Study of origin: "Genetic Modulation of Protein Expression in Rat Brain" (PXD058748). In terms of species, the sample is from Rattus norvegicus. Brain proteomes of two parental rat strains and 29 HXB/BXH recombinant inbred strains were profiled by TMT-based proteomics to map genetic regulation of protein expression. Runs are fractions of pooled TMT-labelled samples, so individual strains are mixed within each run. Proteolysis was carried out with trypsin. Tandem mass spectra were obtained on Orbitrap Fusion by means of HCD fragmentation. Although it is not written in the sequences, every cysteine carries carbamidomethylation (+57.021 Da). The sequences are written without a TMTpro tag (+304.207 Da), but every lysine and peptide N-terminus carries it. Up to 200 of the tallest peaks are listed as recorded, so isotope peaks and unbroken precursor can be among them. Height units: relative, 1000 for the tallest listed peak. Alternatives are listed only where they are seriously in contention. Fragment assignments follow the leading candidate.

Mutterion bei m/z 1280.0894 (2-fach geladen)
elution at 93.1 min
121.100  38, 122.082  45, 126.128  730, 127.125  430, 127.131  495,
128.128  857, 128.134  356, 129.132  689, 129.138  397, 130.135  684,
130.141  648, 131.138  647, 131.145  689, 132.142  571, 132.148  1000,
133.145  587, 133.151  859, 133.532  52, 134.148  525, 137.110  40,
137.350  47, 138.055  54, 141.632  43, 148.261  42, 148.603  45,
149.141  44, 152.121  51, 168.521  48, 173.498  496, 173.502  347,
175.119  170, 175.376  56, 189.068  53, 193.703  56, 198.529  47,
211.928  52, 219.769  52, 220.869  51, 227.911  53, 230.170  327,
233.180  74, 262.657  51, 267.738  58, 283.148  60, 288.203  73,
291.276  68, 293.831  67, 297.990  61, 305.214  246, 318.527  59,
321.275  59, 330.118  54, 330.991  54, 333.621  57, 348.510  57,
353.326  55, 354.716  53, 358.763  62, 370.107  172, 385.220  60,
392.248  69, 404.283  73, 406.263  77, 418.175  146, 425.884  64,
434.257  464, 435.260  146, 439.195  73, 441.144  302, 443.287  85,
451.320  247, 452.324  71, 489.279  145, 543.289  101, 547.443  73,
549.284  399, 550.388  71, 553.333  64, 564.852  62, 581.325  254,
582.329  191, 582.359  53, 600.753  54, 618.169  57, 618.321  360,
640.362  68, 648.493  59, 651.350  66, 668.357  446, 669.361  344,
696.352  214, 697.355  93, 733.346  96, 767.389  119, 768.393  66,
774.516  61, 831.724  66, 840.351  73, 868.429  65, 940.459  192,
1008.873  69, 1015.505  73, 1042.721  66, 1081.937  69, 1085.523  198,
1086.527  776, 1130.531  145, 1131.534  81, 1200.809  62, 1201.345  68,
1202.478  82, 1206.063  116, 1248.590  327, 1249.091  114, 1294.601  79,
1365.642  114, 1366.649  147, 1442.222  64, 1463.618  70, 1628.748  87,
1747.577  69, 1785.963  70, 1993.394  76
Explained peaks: y1 = 175.119, y2 = 288.203, y4 = 489.279, y5 = 618.321, y6 = 733.346, b1 = 434.257, b2 = 549.284, b3 = 696.352, b4 = 767.389, b5 = 868.429, b6 = 1015.505, b7 = 1130.531, y3-17 = 385.220, y11-64 = 1365.642, a1 = 406.263, a3 = 668.357, tag ion = 305.214, reporter = 126.128, reporter = 127.125, reporter = 127.131, reporter = 128.128, reporter = 128.134, reporter = 129.132, reporter = 129.138, reporter = 130.135, reporter = 130.141, reporter = 131.138, reporter = 131.145, reporter = 132.142, reporter = 132.148, reporter = 133.145, reporter = 133.151, reporter = 134.148, b1+i = 435.260, a3+i = 669.361, b3+i = 697.355, b4+i = 768.393, b7+i = 1131.534, y11-64+i = 1366.649
Possible sequences:
- EDFATFDYILCM(ox)DESNLR | very strong
Chemical formula: C105[13C]7H168N24[15N]2O38S2
Theoretical neutral mass: 2558.1630 Da
Precursor mass error: +0.5 ppm
Intensity explained: 63%
Bonds covered: 12 of 17
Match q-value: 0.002
Residues whose order the peaks leave open: Y8-M12, S15-N16